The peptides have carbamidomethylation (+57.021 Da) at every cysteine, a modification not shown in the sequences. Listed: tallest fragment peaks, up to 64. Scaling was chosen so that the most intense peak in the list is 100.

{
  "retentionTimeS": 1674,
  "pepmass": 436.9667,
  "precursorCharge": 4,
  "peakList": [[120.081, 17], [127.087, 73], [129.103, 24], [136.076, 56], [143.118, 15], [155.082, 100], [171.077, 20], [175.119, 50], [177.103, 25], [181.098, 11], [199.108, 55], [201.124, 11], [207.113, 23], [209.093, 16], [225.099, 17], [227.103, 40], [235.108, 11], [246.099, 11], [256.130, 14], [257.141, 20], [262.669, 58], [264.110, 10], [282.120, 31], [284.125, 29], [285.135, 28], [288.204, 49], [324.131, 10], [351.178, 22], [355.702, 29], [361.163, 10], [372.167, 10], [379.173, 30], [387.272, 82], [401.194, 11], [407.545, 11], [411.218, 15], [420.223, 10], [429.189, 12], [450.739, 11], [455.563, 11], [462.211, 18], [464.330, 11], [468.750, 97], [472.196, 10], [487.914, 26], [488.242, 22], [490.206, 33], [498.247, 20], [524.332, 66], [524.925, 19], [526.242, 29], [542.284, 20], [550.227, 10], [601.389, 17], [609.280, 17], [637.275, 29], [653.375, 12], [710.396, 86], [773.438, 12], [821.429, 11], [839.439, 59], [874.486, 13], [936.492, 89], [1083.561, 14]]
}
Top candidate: GPEPGSHFPEGEHVIR - 99%
Modified residues: none; Theoretical neutral mass: 1743.8329 Da; Backbone bonds with an ion: 13 of 15; Protein's organism: Homo sapiens; Measured neutral mass: 1743.838 Da; Order not fixed by the main ion series: G1-P2, G5-S6
Identified fragments: 120.08 -> imm(F) | 127.09 -> a2 | 155.08 -> b2 | 175.12 -> y1 | 199.11 -> int(PE-CO) | 209.09 -> int(PE-H2O) | 225.10 -> int(SH) | 227.10 -> int(PE) | 256.13 -> a3 | 257.14 -> int(HF-CO) | 262.67 -> y4²⁺ | 264.11 -> int(GSH-H2O) | 282.12 -> int(GSH) | 284.13 -> b3 | 285.14 -> int(HF) | 288.20 -> y2 | 324.13 -> int(GEH) | 355.70 -> y6²⁺ | 372.17 -> int(SHF) | 379.17 -> int(PGSH) | 387.27 -> y3 | 407.55 -> y10³⁺ | 411.22 -> y7-H2O²⁺ | 420.22 -> y7²⁺ | 429.19 -> int(GSHF) | 455.56 -> y12³⁺ | 468.75 -> y8²⁺ | 487.91 -> y13³⁺ | 524.33 -> y4 | 526.24 -> int(PGSHF) | 542.28 -> y9²⁺ | 550.23 -> int(PEGEH) | 653.38 -> y5 | 710.40 -> y6 | 821.43 -> y7-H2O | 839.44 -> y7 | 936.49 -> y8 | 1083.56 -> y9

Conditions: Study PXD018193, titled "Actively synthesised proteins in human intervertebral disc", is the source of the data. Source species: Homo sapiens. The peptides come from proteins digested with trypsin. The measurements used Orbitrap Fusion Lumos as the mass spectrometer and HCD for fragmentation.